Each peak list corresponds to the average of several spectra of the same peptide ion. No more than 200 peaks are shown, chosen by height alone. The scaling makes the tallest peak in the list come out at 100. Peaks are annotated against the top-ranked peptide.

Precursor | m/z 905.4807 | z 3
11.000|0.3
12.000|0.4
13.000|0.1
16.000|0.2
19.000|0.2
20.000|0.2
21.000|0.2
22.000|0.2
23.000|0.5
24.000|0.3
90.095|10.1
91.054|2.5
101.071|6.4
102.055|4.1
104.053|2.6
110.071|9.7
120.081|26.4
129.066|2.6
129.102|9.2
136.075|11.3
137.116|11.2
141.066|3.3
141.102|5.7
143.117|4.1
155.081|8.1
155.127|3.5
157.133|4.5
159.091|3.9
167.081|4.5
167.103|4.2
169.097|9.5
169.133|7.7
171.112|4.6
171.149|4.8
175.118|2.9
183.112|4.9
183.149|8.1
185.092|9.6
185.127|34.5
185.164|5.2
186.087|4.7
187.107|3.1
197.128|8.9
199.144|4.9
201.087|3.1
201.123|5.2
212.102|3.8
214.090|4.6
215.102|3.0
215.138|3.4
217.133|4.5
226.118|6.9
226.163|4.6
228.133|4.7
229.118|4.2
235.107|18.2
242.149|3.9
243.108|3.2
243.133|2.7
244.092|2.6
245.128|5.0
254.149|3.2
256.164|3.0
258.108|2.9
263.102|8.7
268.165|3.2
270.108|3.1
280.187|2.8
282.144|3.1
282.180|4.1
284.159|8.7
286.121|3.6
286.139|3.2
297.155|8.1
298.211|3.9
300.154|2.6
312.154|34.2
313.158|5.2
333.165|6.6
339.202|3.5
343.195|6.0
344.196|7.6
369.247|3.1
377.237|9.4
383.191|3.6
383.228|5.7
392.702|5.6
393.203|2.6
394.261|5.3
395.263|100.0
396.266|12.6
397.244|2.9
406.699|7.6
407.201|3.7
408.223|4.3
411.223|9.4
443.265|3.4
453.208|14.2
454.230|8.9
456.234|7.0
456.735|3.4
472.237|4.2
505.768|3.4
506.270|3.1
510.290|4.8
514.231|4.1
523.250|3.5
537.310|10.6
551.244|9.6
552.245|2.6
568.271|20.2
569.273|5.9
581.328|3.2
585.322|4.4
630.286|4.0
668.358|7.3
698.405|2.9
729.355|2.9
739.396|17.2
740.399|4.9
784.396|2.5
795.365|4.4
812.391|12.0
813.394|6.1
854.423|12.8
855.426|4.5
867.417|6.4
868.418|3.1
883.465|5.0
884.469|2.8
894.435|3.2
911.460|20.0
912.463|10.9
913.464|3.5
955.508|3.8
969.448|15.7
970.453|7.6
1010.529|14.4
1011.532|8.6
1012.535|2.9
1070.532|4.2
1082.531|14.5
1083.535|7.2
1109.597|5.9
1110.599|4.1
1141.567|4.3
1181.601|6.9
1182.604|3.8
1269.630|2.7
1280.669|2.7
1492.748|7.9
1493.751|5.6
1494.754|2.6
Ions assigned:
mz,ion
185.127,y1
298.211,y2
395.263,y3
510.290,y4
581.328,y5
668.358,y6
739.396,y7
854.423,y8
969.448,y9
1082.531,y10
1181.601,y11
1280.669,y12
1492.748,y14
169.097,b2
282.180,b3
339.202,b4
454.230,b5
568.271,b6
812.391,b8
911.460,b9
1010.529,b10
1109.597,b11
551.244,b6-NH3
795.365,b8-NH3
894.435,b9-NH3
141.102,a2
784.396,a8
883.465,a9
143.117,internal IG-CO
171.112,internal IG
171.149,internal VV-CO
187.107,internal DV-CO
199.144,internal VV
201.123,internal ID-CO
212.102,internal NP
215.102,internal DV
217.133,internal PF-CO
229.118,internal ID
242.149,internal AIG
245.128,internal PF
286.139,internal IGD
312.154,internal PDV
344.196,internal PFV
411.223,internal PDVV
443.265,internal PFVV
120.081,immonium F
313.158,internal PDV 13C
396.266,y3 13C
552.245,b6-NH3 13C
569.273,b6 13C
740.399,y7 13C
813.394,b8 13C
855.426,y8 13C
884.469,a9 13C
912.463,b9 13C
913.464,b9 13C2
970.453,y9 13C
1011.532,b10 13C
1012.535,b10 13C2
1083.535,y10 13C
1110.599,b11 13C
1182.604,y11 13C
1493.751,y14 13C
1494.754,y14 13C2
Top hit: PAIGDNPFVVVLPDVVIDDASADPLR[Label:13C(6)15N(4)]
Confidence: confident
Also possible: none
Calculated mass: 2713.4202 Da; Explained intensity: 59%; Cleavages seen: 22 of 25; Protein: UTP--glucose-1-phosphate uridylyltransferase (galF, P0AAB6); Location: 119-144

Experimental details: The sample was sourced from Escherichia coli. Fragmented using HCD.